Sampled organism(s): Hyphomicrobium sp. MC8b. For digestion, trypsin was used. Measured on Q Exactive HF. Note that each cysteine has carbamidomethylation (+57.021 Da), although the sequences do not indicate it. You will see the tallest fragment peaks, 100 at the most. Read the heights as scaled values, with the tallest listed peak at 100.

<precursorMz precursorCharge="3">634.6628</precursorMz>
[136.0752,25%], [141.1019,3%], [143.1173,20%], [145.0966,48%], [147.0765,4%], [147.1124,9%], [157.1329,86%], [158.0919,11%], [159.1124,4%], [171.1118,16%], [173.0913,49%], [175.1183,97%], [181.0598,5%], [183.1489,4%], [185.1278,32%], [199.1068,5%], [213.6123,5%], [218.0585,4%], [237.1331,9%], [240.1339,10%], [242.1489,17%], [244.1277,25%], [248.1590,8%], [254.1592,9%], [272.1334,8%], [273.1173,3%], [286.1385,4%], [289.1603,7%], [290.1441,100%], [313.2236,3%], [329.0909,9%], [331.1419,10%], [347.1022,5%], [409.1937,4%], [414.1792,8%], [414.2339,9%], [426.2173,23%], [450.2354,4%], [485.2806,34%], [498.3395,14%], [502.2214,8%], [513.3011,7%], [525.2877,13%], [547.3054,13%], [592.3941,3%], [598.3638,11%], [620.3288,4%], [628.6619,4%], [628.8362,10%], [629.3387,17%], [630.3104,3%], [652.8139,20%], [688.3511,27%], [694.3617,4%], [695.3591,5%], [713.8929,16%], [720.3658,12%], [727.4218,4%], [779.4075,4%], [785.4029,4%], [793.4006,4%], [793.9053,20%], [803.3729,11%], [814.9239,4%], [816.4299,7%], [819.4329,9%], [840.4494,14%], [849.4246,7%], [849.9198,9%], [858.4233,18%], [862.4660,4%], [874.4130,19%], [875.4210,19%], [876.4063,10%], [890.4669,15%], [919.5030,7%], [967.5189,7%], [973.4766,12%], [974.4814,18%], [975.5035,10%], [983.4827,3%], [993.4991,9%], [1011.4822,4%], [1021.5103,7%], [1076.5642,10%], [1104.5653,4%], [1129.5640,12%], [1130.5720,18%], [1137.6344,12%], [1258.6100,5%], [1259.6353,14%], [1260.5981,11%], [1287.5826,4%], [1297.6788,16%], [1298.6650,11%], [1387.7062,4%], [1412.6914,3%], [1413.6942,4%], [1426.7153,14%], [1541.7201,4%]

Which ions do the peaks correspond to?
175.1183 (y1 +R), 485.2806 (y5), 598.3638 (y6 +L), 1104.5653 (y10), 695.3591 (y12^2+ +RE), 816.4299 (y14^2+ +IE), 652.8139 (b10^2+), 793.4006 (b13^2+ +LPA), 158.0919 (y1-17), 1011.4822 (b8-17), 1287.5826 (b10-17), 628.6619 (p-18^3+)

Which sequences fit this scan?
NRIEREETFELPAAAR, probability 90%
Likely co-fragmented peptide: TAAVAVKEGVVADYVHNR (3+), giving 173.0913 (b2), 244.1277 (b3), 289.1603 (y2), 414.2339 (b5), 426.2173 (y3), 513.3011 (b6), 525.2877 (y4), 688.3511 (y5), 803.3729 (y6), 874.4130 (y7), 973.4766 (y8), 1258.6100 (y11)